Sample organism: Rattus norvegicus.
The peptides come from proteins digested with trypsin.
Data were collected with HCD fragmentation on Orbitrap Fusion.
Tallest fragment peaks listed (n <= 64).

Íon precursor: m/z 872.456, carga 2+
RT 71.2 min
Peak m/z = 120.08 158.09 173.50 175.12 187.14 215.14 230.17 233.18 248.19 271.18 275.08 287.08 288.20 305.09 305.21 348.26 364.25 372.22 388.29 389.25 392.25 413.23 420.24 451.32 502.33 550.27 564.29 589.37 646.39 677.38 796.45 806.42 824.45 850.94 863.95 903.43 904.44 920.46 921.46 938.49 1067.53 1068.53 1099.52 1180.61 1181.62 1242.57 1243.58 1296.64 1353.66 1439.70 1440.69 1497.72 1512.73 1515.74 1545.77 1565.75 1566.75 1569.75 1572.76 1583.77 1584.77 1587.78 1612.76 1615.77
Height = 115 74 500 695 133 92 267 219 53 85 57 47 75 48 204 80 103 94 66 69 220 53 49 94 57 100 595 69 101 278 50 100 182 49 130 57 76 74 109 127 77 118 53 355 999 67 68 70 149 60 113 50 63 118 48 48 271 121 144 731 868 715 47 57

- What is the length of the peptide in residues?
  The peptide is 13 residues long.

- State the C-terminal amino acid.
  R, that is, arginine.

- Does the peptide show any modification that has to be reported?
  Yes, the peptide bears a TMTpro tag on the N-terminus and carbamidomethylation on C7.

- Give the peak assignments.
  175.12	y1
288.20	y2
389.25	y3
502.33	y4
589.37	y5
646.39	y6
806.42	y7
920.46	y8
1067.53	y9
1180.61	y10
392.25	b1
564.29	b3
677.38	b4
824.45	b5
938.49	b6
1242.57	b9
158.09	y1-NH3
271.18	y2-NH3
372.22	y3-NH3
903.43	y8-NH3
921.46	b6-NH3
364.25	a1
796.45	a5
287.08	C(cam)GS-H2O internal
305.09	C(cam)GS internal
120.08	immonium F
305.21	tag ion
1243.58	b9 iso1

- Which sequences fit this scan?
  (tmtpro)-SGDLFNC(cam)GSLTIR, confident

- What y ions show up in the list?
  y1, y2, y3, y4, y5, y6, y7, y8, y9 and y10.

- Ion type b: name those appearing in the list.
  b1, b3, b4, b5, b6 and b9.

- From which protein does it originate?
  2-oxoisovalerate dehydrogenase subunit beta, mitochondrial (Bckdhb, P35738), residues 169 to 181.